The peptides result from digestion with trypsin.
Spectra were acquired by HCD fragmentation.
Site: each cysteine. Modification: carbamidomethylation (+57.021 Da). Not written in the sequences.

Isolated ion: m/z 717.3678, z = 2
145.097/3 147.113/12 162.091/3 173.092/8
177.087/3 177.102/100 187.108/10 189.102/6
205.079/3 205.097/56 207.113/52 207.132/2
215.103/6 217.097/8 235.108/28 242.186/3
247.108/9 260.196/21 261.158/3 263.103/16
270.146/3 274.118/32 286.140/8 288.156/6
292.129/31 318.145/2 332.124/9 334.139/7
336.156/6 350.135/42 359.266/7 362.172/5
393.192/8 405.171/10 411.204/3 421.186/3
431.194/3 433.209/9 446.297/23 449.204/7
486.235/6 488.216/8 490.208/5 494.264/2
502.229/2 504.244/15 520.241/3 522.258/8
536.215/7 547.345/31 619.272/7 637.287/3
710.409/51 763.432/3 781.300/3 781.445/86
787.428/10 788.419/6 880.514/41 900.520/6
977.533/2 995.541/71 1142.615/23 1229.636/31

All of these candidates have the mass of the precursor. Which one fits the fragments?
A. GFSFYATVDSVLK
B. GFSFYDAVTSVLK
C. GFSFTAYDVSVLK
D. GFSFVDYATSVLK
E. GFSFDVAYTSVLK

The peptide is GFSFDVAYTSVLK (E). Matched b and y ions: 9 for A, 10 for B, 9 for C, 11 for D and 13 for E.

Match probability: 99%
Peak assignments: {"y_1+": 147.113, "a_2+": 177.102, "internal SV": 187.108, "b_2+": 205.097, "internal FS-CO": 207.113, "internal DV": 215.103, "internal FS-H2O": 217.097, "internal FS": 235.108, "y_2-H2O+": 242.186, "y_2+": 260.196, "internal FD": 263.103, "internal TSV-H2O": 270.146, "b_3-H2O+": 274.118, "internal DVA": 286.140, "internal TSV": 288.156, "b_3+": 292.129, "internal AYT-H2O": 318.145, "internal SFD-H2O": 332.124, "internal AYT": 336.156, "internal SFD": 350.135, "y_3+": 359.266, "internal FDV": 362.172, "b_4-H2O+": 421.186, "internal FDVA": 433.209, "y_4+": 446.297, "internal SFDV": 449.204, "b_5-H2O+": 536.215, "y_5+": 547.345, "y_6+": 710.409, "y_7-H2O+": 763.432, "y_7+": 781.445, "y_8+": 880.514, "y_9-H2O+": 977.533, "y_9+": 995.541, "y_10+": 1142.615, "y_11+": 1229.636}